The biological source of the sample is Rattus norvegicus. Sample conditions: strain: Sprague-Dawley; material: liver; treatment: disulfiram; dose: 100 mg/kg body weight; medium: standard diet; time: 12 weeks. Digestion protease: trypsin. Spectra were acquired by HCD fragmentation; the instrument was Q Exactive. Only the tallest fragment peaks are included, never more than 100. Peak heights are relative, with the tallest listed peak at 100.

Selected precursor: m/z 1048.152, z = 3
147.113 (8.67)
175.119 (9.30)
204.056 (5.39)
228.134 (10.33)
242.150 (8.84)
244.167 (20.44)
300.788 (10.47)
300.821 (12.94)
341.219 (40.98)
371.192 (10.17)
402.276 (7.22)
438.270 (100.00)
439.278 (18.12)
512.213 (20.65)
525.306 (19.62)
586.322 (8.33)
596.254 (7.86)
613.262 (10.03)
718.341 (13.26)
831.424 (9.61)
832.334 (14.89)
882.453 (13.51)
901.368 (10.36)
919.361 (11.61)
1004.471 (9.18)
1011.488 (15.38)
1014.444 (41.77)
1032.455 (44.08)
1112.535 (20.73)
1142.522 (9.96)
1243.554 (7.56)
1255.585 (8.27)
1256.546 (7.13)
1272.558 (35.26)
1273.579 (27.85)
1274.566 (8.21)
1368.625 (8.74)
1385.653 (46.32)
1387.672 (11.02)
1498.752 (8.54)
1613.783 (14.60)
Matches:
- VQC[+57.0215]HSGYSLPNGQDTILC[+57.0215]TENGWSPPPK - very high
Chemical formula: C135H204N38O45S2 | Explained intensity: 69% | Bond coverage: 16 of 27 | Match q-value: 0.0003 | Source protein: Complement factor H (Cfh, Q91YB6) | Residues: 414-441 | Organism: Rattus norvegicus | Precursor neutral mass: 3141.434 Da | Residues whose order the peaks leave open: V1-Q2, C3-Y7, P10-N11, G12-T15, N21-W23
Peak identities: y4 at 438.270; y12 at 1385.653; b9 at 1032.455; b9-H2O at 1014.444; y3 at 341.219; y11 at 1272.558; y10 at 1112.535; internal-PNGQD at 512.213; y2 at 244.167; y5 at 525.306; y9 at 1011.488; b7 at 832.334; y8 at 882.453; b8 at 919.361; b8-H2O at 901.368; b2 at 228.134; y12-NH3 at 1368.625; y1 at 147.113; y13 at 1498.752; b11 at 1243.554